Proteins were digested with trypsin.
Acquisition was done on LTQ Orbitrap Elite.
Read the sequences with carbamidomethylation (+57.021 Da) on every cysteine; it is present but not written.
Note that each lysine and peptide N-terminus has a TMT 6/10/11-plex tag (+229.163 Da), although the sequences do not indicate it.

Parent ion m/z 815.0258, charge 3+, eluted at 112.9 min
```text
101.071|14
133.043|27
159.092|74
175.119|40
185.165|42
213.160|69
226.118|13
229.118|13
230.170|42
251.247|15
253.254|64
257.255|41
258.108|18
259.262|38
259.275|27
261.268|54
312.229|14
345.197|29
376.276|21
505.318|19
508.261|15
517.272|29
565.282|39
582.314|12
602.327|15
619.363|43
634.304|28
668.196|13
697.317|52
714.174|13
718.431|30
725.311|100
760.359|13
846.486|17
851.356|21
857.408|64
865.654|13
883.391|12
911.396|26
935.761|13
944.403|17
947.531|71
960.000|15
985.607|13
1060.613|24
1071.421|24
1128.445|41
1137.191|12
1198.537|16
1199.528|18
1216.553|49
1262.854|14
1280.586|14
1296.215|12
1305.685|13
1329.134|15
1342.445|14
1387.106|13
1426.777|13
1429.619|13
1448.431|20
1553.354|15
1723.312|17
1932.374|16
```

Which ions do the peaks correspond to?
mz,ion
175.119,y1 +R
517.272,y4 +NID
760.359,y6 +QD
857.408,y7 +P
1216.553,y12
345.197,b1 +D
508.261,b2 +Y
565.282,b3 +G
725.311,b4 +C
911.396,b5 +W
1071.421,b6 +C
1128.445,b7 +G
1198.537,y12-H2O
1199.528,y12-NH3
697.317,a4
883.391,a5
101.071,Q immonium
133.043,C(cam) immonium
159.092,W immonium
230.170,tag ion

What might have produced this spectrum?
1. DYGCWCGVGGSGTPQDNIDR [99%]